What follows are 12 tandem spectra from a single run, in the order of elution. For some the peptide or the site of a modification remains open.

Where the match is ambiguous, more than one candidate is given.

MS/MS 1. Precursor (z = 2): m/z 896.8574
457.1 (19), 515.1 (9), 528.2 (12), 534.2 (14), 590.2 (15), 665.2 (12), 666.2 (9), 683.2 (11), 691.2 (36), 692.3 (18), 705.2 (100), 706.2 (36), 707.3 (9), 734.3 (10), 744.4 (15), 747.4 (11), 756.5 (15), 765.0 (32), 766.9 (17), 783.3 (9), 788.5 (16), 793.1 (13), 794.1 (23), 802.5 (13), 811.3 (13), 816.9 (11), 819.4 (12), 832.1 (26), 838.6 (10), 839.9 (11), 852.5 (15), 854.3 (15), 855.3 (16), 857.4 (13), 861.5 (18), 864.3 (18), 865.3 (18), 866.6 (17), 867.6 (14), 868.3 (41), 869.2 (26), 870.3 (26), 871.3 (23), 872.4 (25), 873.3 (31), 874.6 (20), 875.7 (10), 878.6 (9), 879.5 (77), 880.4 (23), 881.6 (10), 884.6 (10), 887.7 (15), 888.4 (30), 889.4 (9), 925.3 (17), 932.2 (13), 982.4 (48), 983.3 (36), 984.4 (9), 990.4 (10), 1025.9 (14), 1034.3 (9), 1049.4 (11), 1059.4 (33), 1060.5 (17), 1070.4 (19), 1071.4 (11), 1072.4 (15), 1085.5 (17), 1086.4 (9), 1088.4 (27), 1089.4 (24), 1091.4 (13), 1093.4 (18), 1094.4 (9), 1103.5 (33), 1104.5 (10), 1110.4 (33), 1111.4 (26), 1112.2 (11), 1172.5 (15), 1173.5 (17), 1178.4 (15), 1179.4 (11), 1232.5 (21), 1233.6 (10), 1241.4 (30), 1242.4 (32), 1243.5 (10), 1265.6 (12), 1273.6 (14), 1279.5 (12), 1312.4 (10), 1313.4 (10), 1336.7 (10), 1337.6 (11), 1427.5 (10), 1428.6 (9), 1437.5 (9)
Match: TYTDAMQNYN(deam)GNDER (confidence 98%)
Mods: deamidation on N10
Calculated monoisotopic mass: 1791.7006 Da
Cleavages seen: 8 of 14
Organism: Mus musculus
Residues the ladder does not order: T1-Y2, D4-A5, G11-R15
Peak annotations: 534.2 b5-H2O+, 590.2 y5+, 665.2 b6-H2O+, 683.2 b6+, 705.2 y6+, 706.2 y6+ M+1, 765.0 y13++, 811.3 b7+, 868.3 y7+, 869.2 y7+ M+1, 925.3 b8+, 982.4 y8+, 983.3 y8+ M+1, 1070.4 b9-H2O+, 1088.4 b9+, 1093.4 y9-NH3+, 1094.4 y9-NH3+ M+1, 1110.4 y9+, 1111.4 y9+ M+1, 1241.4 y10+, 1242.4 b11-H2O+, 1427.5 y12+, 1428.6 y12+ M+1

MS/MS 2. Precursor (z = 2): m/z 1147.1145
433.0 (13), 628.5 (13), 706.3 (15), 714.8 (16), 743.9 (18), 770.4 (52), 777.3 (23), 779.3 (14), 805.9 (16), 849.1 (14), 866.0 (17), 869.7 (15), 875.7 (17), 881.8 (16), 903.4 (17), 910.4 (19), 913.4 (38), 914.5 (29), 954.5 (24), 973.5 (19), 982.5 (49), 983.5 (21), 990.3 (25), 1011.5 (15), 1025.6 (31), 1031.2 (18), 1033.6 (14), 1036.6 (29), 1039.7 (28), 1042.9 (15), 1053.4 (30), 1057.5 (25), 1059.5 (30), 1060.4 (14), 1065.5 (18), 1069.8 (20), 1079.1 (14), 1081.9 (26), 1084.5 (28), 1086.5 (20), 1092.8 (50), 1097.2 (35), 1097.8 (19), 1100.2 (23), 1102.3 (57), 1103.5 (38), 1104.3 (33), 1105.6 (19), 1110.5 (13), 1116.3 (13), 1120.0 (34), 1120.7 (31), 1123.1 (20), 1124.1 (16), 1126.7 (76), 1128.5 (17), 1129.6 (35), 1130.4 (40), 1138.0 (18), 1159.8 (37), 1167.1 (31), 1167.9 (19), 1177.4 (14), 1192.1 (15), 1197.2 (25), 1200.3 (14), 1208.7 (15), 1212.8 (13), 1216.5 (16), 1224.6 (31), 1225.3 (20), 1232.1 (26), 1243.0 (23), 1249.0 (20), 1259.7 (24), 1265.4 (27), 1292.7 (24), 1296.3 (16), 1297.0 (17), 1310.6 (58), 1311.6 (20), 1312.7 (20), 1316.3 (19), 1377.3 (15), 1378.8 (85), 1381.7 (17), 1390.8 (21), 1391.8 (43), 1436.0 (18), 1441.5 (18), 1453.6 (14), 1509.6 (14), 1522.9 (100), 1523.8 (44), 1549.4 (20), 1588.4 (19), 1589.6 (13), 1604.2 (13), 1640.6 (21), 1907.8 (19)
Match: no reliable match

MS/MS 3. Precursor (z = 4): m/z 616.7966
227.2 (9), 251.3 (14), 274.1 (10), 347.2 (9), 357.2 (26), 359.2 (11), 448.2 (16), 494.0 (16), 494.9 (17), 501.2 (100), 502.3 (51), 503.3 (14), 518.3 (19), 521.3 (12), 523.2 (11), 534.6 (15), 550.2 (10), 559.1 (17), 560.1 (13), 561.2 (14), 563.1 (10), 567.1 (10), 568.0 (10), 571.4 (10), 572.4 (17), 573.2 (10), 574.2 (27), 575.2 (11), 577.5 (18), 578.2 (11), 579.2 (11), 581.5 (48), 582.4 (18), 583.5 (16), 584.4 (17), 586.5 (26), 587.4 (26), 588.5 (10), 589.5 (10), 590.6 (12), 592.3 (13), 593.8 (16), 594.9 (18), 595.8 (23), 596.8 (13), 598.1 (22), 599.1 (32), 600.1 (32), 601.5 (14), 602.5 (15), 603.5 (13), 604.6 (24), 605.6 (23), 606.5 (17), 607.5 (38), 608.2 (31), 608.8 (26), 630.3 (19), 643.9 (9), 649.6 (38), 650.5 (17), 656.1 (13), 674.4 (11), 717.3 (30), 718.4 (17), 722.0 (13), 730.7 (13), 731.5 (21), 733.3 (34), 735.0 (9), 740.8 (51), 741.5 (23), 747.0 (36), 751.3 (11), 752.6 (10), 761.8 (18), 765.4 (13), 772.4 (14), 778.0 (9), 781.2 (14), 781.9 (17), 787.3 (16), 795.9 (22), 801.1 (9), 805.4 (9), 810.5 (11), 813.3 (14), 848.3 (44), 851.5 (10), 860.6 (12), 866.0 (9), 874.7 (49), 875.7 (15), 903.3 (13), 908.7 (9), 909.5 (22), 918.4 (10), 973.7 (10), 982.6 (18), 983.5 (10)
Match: IISAN(deam)GC(cam)KVDNSSLTGESEPQTR (confidence 40%); or IISANGC(cam)KVDN(deam)SSLTGESEPQTR (confidence 35%)
Peak annotations for the leading candidate: 227.2 b2+, 501.2 y4+, 587.4 b11++, 630.3 y5+, 674.4 b13++, 717.3 y6+ or b7+, 747.0 y21+++, 874.7 y16++ or b17++, 903.3 y8+, 982.6 b19++

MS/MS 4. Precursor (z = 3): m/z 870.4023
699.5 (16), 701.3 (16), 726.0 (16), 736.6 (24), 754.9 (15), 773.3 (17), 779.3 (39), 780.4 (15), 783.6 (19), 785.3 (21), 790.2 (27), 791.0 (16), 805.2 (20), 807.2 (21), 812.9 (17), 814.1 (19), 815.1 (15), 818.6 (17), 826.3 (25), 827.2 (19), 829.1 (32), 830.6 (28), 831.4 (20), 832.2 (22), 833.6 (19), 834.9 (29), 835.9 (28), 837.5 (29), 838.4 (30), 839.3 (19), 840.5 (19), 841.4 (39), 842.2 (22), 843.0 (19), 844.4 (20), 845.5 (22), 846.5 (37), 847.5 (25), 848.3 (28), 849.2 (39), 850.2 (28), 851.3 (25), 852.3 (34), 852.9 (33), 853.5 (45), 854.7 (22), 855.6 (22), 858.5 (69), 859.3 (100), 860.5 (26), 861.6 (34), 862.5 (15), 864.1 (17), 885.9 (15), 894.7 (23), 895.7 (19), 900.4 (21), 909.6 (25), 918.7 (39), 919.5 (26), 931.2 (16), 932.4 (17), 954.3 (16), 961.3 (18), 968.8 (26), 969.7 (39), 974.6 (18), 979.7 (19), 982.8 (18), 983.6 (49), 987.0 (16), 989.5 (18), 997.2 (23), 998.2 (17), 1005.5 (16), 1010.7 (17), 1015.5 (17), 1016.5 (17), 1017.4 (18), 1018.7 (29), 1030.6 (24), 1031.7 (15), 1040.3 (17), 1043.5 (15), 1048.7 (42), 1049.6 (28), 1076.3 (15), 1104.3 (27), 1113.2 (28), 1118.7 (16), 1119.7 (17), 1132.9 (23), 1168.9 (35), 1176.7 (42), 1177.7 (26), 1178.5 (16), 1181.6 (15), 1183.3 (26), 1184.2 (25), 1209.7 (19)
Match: QQQQMEQEKQELMASMEEARR selected as M+1 (confidence 95%)
Mods: none
Calculated monoisotopic mass: 2607.1840 Da
Cleavages seen: 5 of 20
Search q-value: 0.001
Organism: Mus musculus
Residues the ladder does not order: M5-E6, Q7-K9, Q10-M13, A14-R21
Peak annotations: 726.0 y12++, 830.6 b13++, 918.7 y15++, 1048.7 y17++, 1176.7 y19++

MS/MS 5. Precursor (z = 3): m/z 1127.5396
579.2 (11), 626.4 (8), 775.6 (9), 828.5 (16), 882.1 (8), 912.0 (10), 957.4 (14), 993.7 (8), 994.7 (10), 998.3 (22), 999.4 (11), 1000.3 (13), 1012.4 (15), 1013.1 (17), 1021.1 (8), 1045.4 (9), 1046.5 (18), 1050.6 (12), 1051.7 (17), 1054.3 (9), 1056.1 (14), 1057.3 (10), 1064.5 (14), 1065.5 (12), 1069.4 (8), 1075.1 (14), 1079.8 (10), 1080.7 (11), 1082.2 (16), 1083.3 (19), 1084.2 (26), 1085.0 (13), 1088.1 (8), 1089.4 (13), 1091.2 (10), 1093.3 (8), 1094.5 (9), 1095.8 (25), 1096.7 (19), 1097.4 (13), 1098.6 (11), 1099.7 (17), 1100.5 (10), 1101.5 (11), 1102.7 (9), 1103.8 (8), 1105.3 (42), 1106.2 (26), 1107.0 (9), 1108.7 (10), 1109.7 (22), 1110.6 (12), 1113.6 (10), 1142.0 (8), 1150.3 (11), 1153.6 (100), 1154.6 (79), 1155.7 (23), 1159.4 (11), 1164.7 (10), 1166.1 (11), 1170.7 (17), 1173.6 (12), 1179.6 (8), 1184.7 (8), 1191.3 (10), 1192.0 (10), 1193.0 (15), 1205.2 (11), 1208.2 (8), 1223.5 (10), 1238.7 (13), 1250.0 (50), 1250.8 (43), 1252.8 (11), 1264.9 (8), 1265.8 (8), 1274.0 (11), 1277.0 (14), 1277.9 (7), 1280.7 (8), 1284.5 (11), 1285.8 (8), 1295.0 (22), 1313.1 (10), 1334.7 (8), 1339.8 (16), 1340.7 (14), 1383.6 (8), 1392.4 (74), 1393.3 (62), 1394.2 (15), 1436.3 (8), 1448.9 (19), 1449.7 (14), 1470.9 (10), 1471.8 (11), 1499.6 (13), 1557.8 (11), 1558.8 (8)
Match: SGTHTLPVEQGDMQGHFSMSVPVESDIAPVAR selected as M+1 (confidence 70%); or SGTHTLPVEQ(deam)GDMQGHFSMSVPVESDIAPVAR (confidence 5%); or SGTHTLPVEQGDMQ(deam)GHFSMSVPVESDIAPVAR (confidence 5%)
Organism: Bos taurus
Peak annotations for the leading candidate: 626.4 y6+, 828.5 y8+, 912.0 b17++, 957.4 y9+, 1021.1 b19++, 1050.6 b10+, 1064.5 b20++, 1069.4 b31+++, 1105.3 b21-H2O++, 1153.6 y11+, 1154.6 y11+ M+1, 1252.8 y12+, 1334.7 y25-H2O++, 1339.8 y13+, 1340.7 y13+ M+1, 1392.4 y26++, 1448.9 y27++, 1470.9 y14+, 1499.6 y28++, 1557.8 y15+, 1558.8 y15+ M+1

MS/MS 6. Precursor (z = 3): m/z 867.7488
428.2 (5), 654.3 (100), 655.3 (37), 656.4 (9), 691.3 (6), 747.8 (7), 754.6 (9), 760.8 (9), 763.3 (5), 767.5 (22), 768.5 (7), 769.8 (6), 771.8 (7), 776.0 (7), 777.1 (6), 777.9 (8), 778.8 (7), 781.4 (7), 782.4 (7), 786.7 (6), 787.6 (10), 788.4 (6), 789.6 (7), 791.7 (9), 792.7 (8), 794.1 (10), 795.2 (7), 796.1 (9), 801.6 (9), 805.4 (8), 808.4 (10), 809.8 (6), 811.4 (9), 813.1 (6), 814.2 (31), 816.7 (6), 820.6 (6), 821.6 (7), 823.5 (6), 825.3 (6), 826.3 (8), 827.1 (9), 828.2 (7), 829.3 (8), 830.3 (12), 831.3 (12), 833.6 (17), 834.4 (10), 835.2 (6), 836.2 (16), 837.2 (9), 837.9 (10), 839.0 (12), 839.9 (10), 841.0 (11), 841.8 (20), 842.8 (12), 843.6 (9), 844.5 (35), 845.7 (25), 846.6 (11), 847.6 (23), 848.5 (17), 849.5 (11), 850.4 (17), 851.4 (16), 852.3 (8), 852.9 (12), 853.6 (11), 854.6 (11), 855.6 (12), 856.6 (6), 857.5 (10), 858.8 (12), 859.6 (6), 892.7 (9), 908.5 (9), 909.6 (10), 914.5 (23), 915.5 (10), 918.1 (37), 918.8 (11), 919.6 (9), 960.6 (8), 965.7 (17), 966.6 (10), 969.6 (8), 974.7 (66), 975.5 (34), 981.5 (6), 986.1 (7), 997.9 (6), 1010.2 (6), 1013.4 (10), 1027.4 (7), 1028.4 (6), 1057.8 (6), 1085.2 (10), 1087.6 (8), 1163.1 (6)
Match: YIVDADDRSGEYSCIFLPEPVGR (confidence 75%)
Peak annotations: 428.2 y4+, 654.3 y6+, 655.3 y6+ M+1, 767.5 y7+, 768.5 y7+ M+1, 844.5 b15++, 914.5 y8+, 915.5 y8+ M+1, 918.1 b16++, 974.7 b17++, 1087.6 b19++, 1163.1 y21++

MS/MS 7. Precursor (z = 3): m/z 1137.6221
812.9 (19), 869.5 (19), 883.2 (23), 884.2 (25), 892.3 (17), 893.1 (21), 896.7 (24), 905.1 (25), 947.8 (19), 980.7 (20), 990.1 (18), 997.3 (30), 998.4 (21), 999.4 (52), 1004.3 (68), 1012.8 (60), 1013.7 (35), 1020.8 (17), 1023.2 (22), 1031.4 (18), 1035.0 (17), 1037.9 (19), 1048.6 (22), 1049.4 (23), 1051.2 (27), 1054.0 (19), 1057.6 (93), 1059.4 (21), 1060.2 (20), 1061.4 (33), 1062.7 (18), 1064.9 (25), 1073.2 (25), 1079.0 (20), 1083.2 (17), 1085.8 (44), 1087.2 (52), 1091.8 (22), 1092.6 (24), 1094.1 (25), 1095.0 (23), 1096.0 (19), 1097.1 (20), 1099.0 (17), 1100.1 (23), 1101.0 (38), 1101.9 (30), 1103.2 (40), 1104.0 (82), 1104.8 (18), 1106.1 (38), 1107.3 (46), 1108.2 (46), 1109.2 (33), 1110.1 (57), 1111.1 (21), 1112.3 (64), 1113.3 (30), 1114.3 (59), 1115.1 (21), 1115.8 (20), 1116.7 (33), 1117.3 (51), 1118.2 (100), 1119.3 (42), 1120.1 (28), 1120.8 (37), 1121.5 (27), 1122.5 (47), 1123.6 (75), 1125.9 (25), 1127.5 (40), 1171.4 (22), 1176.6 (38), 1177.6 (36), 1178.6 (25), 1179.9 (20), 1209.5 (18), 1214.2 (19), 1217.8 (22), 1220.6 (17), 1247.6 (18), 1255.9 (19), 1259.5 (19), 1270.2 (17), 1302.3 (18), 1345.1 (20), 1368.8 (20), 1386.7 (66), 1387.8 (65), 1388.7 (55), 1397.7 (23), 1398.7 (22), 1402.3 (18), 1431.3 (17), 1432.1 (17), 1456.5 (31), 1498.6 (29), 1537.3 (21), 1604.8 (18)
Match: not identified

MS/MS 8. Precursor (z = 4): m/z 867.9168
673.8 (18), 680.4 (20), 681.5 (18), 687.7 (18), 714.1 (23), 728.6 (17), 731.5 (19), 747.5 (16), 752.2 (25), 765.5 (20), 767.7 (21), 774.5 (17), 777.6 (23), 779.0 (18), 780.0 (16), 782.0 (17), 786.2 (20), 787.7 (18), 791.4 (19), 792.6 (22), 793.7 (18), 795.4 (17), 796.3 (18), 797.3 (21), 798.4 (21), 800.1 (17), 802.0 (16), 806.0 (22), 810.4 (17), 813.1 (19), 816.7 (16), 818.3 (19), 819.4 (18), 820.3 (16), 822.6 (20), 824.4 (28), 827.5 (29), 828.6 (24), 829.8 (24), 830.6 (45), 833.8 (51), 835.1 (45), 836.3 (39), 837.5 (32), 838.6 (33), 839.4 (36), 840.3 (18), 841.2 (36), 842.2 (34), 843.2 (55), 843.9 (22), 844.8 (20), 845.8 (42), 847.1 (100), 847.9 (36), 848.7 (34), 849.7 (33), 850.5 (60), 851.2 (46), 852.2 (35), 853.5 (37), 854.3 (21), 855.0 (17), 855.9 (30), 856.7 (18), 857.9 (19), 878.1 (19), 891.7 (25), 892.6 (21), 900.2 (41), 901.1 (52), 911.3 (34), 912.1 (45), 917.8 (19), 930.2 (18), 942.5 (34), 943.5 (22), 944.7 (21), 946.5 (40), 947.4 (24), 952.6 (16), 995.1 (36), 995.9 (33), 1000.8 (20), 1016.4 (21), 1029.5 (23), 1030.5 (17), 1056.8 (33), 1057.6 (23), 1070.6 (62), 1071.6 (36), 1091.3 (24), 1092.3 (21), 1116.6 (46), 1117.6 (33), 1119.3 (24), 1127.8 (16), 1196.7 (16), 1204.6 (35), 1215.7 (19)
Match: LGEGQFGEVHLC(cam)EVEDPQDLVSSDFPISVHK selected as M+1 (confidence 95%)
Mods: carbamidomethylation on C12
Calculated monoisotopic mass: 3466.6351 Da
Cleavages seen: 10 of 30
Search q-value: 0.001
Organism: Mus musculus
Residues the ladder does not order: L1-E8, V9-E15, P17-D19, P26-K31
Peak annotations: 680.4 y6+, 818.3 b8+, 827.5 y7+, 835.1 y15++, 843.2 b15++, 942.5 y8+, 943.5 y8+ M+1, 1029.5 y9+, 1030.5 y9+ M+1, 1070.6 b19++, 1116.6 y10+, 1117.6 y10+ M+1, 1215.7 y11+

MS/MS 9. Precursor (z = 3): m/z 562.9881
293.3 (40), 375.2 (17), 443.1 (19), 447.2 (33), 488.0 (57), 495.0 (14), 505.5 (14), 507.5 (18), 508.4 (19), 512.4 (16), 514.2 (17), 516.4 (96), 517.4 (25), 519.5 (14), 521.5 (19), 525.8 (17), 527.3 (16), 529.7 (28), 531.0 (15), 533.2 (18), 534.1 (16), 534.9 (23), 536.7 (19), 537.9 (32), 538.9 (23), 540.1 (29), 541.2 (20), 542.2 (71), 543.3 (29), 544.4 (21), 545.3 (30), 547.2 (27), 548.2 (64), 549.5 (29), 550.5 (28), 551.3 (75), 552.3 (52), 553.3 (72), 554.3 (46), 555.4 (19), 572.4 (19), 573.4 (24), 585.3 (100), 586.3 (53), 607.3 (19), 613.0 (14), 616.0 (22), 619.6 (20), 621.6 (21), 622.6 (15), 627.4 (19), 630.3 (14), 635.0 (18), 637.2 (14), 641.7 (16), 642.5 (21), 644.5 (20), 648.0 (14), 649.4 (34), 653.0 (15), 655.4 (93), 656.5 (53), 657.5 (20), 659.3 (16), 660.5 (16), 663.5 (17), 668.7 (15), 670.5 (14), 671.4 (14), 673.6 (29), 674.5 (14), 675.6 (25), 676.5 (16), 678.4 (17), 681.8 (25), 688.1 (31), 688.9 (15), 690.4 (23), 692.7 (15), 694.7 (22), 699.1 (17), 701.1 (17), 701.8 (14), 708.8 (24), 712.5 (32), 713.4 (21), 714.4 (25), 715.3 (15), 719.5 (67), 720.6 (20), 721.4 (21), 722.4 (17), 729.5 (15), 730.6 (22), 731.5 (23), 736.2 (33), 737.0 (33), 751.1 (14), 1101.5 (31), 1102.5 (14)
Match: TLVEVLGPYEPLLSR selected as M+1 (confidence 99%)
Mods: none
Calculated monoisotopic mass: 1684.9400 Da
Cleavages seen: 8 of 14
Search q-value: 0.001
Organism: Mus musculus
Residues the ladder does not order: T1-L2, V3-E4, P8-Y9, P11-L12, L13-R15
Peak annotations: 293.3 y5++, 375.2 y3+, 443.1 b4+, 488.0 y8++, 516.4 y9++, 542.2 b5+, 543.3 b5+ M+1, 551.3 b10++, 585.3 y5+, 655.4 b6+, 712.5 b7+, 714.4 y6+, 715.3 y6+ M+1, 736.2 y13++, 1101.5 b10+, 1102.5 b10+ M+1

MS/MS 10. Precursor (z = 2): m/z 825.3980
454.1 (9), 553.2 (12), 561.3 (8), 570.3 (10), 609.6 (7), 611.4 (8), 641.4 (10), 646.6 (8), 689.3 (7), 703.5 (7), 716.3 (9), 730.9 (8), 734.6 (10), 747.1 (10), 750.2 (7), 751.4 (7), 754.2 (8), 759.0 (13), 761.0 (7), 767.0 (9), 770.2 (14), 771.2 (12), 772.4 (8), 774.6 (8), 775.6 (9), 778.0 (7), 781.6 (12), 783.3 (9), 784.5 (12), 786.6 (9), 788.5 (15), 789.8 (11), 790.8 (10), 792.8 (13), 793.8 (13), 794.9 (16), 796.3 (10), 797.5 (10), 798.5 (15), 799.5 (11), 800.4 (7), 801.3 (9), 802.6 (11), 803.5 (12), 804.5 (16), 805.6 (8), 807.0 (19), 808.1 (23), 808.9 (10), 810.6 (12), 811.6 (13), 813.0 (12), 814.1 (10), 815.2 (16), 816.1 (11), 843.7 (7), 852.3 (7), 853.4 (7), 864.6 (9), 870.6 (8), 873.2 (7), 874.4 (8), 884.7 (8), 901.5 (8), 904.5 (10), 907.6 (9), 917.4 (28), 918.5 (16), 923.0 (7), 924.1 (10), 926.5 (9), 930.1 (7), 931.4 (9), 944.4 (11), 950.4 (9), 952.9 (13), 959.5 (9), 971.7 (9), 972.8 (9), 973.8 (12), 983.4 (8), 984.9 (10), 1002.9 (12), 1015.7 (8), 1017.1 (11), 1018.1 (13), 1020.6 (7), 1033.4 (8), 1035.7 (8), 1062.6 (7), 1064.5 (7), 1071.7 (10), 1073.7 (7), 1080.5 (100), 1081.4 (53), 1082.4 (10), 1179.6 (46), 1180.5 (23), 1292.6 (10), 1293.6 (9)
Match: AN(deam)GNLVYFEYIMSK (confidence 90%); or ANGN(deam)LVYFEYIMSK (confidence 5%)
Mods: deamidation on N2
Calculated monoisotopic mass: 1648.7807 Da
Cleavages seen: 6 of 13
Organism: Mus musculus
Residues the ladder does not order: A1-N4, Y10-K14
Peak annotations for the leading candidate: 454.1 b5-NH3+, 553.2 b6-NH3+, 570.3 b6+, 641.4 y5+, 716.3 b7-NH3+, 770.2 y6+, 852.3 a8+, 917.4 y7+, 918.5 y7+ M+1, 1062.6 y8-H2O+, 1080.5 y8+, 1081.4 y8+ M+1, 1179.6 y9+, 1180.5 y9+ M+1, 1292.6 y10+, 1293.6 y10+ M+1

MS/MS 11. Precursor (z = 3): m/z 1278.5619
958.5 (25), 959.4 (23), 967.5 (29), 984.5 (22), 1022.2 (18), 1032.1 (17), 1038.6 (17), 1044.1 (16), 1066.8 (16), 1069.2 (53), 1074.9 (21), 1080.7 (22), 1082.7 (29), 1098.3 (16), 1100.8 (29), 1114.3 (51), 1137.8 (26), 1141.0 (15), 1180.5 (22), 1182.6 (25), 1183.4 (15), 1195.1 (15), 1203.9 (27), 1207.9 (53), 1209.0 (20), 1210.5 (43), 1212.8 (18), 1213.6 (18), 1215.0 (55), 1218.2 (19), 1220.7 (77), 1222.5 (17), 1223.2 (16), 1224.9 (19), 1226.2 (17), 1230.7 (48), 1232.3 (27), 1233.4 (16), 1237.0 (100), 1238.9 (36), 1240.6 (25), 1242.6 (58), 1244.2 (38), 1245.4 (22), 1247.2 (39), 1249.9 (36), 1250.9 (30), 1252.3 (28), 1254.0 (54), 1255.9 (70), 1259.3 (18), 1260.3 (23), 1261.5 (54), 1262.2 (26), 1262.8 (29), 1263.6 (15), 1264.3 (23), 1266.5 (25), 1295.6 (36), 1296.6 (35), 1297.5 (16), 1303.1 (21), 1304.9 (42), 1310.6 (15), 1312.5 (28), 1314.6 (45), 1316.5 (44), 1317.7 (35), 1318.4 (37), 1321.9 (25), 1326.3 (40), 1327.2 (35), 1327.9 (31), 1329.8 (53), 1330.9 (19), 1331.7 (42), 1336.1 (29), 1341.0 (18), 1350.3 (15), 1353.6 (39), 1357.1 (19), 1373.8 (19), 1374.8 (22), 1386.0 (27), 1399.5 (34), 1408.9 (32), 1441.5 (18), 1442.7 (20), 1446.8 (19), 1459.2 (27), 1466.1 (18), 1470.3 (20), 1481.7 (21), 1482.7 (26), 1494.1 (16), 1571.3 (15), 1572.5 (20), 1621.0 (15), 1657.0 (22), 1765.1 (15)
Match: SGIQNMLQFYIPEVEGVEQVMDDDESDEKEAN(deam)SS (confidence 25%); or SGIQNMLQFYIPEVEGVEQVMDDDESDEKEANSS selected as M+1 (confidence 10%)
Peak annotations for the leading candidate: 967.5 y9+, 1182.6 b10+, 1295.6 b11+, 1296.6 b11+ M+1, 1326.3 y12+, 1327.2 y12+ M+1, 1441.5 y13+, 1442.7 y13+ M+1, 1481.7 y26++, 1572.5 y14+

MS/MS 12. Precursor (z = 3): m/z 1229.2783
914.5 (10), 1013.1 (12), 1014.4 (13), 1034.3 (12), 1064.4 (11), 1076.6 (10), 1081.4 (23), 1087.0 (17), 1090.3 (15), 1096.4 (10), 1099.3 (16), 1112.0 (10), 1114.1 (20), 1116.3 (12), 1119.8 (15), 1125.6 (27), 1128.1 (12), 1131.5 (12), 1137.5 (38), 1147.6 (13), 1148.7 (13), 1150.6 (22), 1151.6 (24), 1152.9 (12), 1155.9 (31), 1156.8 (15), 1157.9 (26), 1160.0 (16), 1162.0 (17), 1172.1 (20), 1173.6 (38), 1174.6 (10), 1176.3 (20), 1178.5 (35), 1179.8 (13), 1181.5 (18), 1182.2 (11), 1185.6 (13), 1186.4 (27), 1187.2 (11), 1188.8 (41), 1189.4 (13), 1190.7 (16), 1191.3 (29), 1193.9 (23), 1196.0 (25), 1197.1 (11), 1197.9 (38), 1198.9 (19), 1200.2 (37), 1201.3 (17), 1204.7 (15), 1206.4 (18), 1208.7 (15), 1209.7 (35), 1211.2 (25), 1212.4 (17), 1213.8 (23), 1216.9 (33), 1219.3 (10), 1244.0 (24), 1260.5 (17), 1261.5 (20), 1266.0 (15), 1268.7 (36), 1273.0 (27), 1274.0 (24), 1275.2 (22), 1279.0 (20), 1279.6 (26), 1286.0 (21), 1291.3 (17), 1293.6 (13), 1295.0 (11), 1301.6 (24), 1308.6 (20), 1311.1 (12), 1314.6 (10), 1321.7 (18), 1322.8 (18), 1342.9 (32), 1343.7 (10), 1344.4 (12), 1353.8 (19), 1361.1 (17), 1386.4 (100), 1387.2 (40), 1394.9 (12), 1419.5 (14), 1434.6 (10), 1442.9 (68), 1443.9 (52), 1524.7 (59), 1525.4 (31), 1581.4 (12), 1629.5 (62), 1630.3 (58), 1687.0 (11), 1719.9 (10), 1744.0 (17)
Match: VVDN(deam)PIYLSDMGAALTGAESHELQDVLEETNILK (confidence 15%); or VVDNPIYLSDMGAALTGAESHELQ(deam)DVLEETNILK (confidence 10%)
Peak annotations for the leading candidate: 1013.1 y18++, 1155.9 y21++, 1173.6 y10+, 1174.6 y10+ M+1, 1191.3 y22++, 1301.6 y11+, 1314.6 b25++, 1342.9 y25++, 1386.4 y26++, 1442.9 y27++, 1524.7 y28++, 1629.5 y30++, 1687.0 y31++

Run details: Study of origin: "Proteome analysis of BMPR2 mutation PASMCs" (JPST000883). Species sampled: Mus musculus. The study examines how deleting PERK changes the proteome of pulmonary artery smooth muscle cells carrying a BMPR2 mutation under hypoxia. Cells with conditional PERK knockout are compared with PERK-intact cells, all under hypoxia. Protease used: trypsin. Instrument | Orbitrap Fusion ETD. Fragment tolerance: 0.5 m/z.